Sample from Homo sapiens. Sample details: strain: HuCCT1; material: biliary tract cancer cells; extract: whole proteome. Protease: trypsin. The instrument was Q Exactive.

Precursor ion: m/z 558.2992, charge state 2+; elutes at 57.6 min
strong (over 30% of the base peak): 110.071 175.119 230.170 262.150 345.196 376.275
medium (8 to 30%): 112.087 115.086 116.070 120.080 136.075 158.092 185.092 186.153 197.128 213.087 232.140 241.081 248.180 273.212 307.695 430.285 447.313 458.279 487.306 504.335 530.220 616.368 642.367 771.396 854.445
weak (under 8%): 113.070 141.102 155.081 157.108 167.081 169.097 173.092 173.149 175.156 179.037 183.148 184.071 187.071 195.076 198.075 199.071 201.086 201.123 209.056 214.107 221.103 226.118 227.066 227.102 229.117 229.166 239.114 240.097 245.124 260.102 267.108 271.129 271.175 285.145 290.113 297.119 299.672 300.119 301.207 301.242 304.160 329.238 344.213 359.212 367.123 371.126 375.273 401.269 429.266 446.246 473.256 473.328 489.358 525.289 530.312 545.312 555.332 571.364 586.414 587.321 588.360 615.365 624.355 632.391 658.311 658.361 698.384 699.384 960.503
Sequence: [TMT6plex]-DLPSPDSR, confident
PTMs: a TMT 6/10/11-plex tag on the N-terminus | Calculated mass: 1114.5821 Da | Share of listed intensity explained: 40% | Cleavages seen: 6 of 7 | Protein match: Transcription factor 20 (TCF20, Q9UGU0) | Residues: 1319-1326 | Organism: Homo sapiens | Measured neutral mass: 1114.584 Da | Residues whose order the peaks leave open: P5-D6
Peak identities:
112.087  Imm-R-NH3
157.108  y1-H2O
158.092  y1-NH3
175.119  y1
230.170  whole tag
245.124  y2-NH3
262.150  y2
300.119  internal SPD
345.196  b1
430.285  a2
458.279  b2
555.332  b3
624.355  b4-H2O
642.367  b4
658.311  y6
771.396  y7
854.445  b6